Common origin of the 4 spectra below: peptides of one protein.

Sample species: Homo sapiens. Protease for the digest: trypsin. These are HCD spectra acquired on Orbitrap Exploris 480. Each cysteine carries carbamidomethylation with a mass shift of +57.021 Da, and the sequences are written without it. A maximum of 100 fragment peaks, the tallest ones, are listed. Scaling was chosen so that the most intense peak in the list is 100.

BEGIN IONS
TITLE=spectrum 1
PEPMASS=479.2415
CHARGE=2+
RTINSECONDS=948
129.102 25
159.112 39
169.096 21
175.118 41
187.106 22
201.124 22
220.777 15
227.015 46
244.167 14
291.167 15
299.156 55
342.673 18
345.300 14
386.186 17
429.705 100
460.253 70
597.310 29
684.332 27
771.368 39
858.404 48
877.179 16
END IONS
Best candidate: VSSSHGLDR 99%
Matched peaks:
m/z 159.112: a2+
m/z 169.096: b2-H2O+
m/z 175.118: y1+
m/z 187.106: b2+
m/z 299.156: y5++
m/z 342.673: y6++
m/z 386.186: y7++
m/z 429.705: y8++
m/z 460.253: y4+
m/z 597.310: y5+
m/z 684.332: y6+
m/z 771.368: y7+
m/z 858.404: y8+

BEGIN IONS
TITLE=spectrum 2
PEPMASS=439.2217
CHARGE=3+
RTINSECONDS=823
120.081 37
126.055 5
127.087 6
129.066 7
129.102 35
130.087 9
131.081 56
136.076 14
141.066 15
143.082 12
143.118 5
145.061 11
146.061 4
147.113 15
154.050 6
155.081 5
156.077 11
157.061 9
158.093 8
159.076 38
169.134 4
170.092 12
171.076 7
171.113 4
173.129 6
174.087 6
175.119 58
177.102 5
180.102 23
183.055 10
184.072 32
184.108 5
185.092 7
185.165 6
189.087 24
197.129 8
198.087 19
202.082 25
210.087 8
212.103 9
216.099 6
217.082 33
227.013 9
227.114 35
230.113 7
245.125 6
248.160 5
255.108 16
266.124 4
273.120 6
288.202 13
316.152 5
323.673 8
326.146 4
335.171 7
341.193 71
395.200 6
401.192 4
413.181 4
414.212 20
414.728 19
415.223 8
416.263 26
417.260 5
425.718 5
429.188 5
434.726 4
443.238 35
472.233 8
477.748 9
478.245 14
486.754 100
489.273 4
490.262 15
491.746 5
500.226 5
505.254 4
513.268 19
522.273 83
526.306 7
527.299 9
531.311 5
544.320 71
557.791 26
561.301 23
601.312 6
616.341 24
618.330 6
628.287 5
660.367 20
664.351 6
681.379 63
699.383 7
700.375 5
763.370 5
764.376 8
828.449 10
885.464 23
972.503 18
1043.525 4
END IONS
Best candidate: GGSAASGFHQQLR 99%
Matched peaks:
m/z 120.081: imm(F)
m/z 131.081: int. SA-CO
m/z 141.066: int. SA-H2O
m/z 143.082: int. AA
m/z 145.061: int. GS
m/z 158.093: y1-NH3+
m/z 159.076: int. SA
m/z 174.087: a3+
m/z 175.119: y1+
m/z 184.072: b3-H2O+
m/z 198.087: int. GSA-H2O
m/z 202.082: b3+
m/z 212.103: int. SAA-H2O
m/z 216.099: int. GSA
m/z 230.113: int. SAA
m/z 245.125: a4+
m/z 255.108: b4-H2O+
m/z 266.124: int. HQ
m/z 273.120: b4+
m/z 288.202: y2+
m/z 326.146: b5-H2O+
m/z 341.193: y5++
m/z 413.181: b6-H2O+
m/z 414.728: y6++
m/z 416.263: y3+
m/z 429.188: int. SGFH
m/z 434.726: y7-NH3++
m/z 443.238: y7++
m/z 477.748: y8-H2O++
m/z 478.245: y8-NH3++
m/z 486.754: y8++
m/z 513.268: y9-H2O++
m/z 522.273: y9++
m/z 526.306: y4-H2O+
m/z 527.299: y4-NH3+
m/z 544.320: y4+
m/z 557.791: y10++
m/z 601.312: y11++
m/z 664.351: y5-NH3+
m/z 681.379: y5+
m/z 828.449: y6+
m/z 885.464: y7+
m/z 972.503: y8+

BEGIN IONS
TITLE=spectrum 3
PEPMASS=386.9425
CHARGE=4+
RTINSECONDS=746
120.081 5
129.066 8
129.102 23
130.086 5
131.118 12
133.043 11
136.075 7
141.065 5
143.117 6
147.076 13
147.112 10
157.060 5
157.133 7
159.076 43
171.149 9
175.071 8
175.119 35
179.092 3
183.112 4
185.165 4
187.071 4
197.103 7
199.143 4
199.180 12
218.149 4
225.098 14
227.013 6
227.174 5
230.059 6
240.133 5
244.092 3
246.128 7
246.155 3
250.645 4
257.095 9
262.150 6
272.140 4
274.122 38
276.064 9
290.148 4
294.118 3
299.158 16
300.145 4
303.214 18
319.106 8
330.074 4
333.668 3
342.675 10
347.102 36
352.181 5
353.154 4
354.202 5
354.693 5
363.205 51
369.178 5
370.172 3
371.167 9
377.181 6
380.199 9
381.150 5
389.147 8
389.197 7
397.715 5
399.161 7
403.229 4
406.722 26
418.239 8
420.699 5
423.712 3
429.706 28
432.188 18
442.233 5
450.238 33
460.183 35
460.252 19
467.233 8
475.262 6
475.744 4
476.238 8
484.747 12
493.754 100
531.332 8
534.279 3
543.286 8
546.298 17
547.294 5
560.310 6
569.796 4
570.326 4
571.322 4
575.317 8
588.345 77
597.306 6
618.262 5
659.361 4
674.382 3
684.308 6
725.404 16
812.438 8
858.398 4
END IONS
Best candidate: ICN(deam)AVSSSHGLDRK 99%
Matched peaks:
m/z 129.102: y1-H2O+
m/z 130.086: y1-NH3+
m/z 133.043: imm(C(cam))
m/z 147.076: int. SS-CO
m/z 147.112: y1+
m/z 157.060: int. SS-H2O
m/z 159.076: int. N(deam)A-CO
m/z 175.071: int. SS
m/z 187.071: int. N(deam)A
m/z 197.103: int. SH-CO
m/z 225.098: int. SH
m/z 246.128: a2+
m/z 274.122: b2+
m/z 276.064: int. CN(deam)
m/z 303.214: y2+
m/z 347.102: int. CN(deam)A
m/z 354.202: y6-H2O++
m/z 354.693: y6-NH3++
m/z 363.205: y6++
m/z 389.147: b3+
m/z 397.715: y7-H2O++
m/z 399.161: int. SSSH
m/z 406.722: y7++
m/z 418.239: y3+
m/z 432.188: a4+
m/z 450.238: y8++
m/z 460.183: b4+
m/z 484.747: y9-H2O++
m/z 493.754: y9++
m/z 534.279: y10-H2O++
m/z 543.286: y10++
m/z 569.796: y11-H2O++
m/z 571.322: y5-NH3+
m/z 588.345: y5+
m/z 725.404: y6+
m/z 812.438: y7+

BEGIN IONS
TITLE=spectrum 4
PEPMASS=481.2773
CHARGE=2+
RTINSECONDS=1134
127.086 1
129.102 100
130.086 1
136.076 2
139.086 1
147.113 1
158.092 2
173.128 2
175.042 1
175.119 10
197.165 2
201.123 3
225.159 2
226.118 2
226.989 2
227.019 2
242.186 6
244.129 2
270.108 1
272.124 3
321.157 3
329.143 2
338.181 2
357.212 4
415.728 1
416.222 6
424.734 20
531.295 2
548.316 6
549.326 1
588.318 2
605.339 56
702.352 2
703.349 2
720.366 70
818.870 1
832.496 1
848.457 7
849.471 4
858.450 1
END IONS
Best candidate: LKDGPLYR 99%
Matched peaks:
m/z 136.076: imm(Y)
m/z 158.092: y1-NH3+
m/z 175.119: y1+
m/z 225.159: b2-NH3+
m/z 242.186: b2+
m/z 244.129: int. KD
m/z 270.108: int. DGP
m/z 321.157: y2-NH3+
m/z 338.181: y2+
m/z 357.212: b3+
m/z 415.728: y7-H2O++
m/z 416.222: y7-NH3++
m/z 424.734: y7++
m/z 531.295: y4-NH3+
m/z 548.316: y4+
m/z 588.318: y5-NH3+
m/z 605.339: y5+
m/z 702.352: y6-H2O+
m/z 720.366: y6+
m/z 848.457: y7+

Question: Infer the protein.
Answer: Histone acetyltransferase KAT6A (KAT6A, Q92794).